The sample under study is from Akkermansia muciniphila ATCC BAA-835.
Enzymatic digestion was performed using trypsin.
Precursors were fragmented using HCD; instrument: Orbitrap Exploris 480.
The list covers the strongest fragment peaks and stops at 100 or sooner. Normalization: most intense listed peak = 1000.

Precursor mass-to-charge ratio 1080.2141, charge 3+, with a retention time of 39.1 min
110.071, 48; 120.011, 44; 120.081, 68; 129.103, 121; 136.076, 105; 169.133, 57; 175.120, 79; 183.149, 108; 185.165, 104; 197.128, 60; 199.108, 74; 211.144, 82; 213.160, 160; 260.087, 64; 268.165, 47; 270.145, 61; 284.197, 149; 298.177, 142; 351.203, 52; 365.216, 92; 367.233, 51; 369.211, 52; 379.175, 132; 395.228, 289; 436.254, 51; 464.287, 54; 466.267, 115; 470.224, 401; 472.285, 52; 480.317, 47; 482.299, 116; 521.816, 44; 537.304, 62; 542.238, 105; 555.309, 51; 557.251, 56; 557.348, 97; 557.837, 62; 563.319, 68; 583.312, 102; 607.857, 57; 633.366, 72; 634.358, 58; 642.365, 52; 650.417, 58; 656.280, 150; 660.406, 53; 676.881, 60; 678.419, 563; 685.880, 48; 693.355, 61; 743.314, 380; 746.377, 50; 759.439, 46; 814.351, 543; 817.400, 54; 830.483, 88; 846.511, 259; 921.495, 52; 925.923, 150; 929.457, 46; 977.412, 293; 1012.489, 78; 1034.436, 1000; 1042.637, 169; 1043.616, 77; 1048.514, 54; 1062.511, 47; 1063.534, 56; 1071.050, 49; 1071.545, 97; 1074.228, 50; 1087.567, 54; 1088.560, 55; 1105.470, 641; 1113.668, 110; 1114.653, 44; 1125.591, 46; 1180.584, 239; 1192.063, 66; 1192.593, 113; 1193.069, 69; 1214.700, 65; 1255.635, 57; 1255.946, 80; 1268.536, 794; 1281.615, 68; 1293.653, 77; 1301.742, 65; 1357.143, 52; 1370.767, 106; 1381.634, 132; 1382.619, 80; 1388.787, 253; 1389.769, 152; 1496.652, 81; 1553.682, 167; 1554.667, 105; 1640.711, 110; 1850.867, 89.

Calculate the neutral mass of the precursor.
3237.620 Da [(m/z − 1.00728) × 3].

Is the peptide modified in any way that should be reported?
No.

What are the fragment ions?
y1 +R 175.120; y3 +TC 379.175; y4 +Y 542.238; y5 +N 656.280; y6 +S 743.314; y7 +A 814.351; y8 +Y 977.412; y9 +G 1034.436; y10 +A 1105.470; y11 +Y 1268.536; y12 +I 1381.634; y13 +D 1496.652; y14 +G 1553.682; y15 +S 1640.711; y17 +PL 1850.867; y17++ 925.923; b2 +IV 213.160; b3 +A 284.197; b5 +PT 482.299; b7 +PV 678.419; b9 +PA 846.511; b11 +PV 1042.637; b12 +A 1113.668; b13 +T 1214.700; b14 +S 1301.742; b15 +S 1388.787; b5-H2O 464.287; b7-H2O 660.406; b15-H2O 1370.767; a2 185.165; internal PV-CO 169.133; internal PL-CO 183.149; internal PV 197.128; internal PT 199.108; internal PL 211.144; internal SGD 260.087; internal VAP 268.165; internal APT 270.145; internal TPV 298.177; internal PVPA 365.216; internal VAPT 369.211; internal PTPV 395.228; internal PAPVA 436.254; internal PLSGD 470.224; internal PAPVAT 537.304; internal PTPVPA 563.319; internal PLSGDI 583.312; imm(Y) 136.076

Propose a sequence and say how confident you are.
IVAPTPVPAPVATSSPLSGDIYAGYASNYTCR
Confidence: confident
Competing matches: none

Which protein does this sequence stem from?
Uncharacterized protein (Amuc_0435, B2UNG1), residues 28 to 59.

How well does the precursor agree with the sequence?
The calculated m/z is 1080.2078, so the error is +5.8 ppm.

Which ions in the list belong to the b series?
b2, b3, b5, b7, b9, b11, b12, b13, b14 and b15.

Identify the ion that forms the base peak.
That's y9 at m/z 1034.436, in other words the last 9 residues (GYASNYTCR), charge 1+.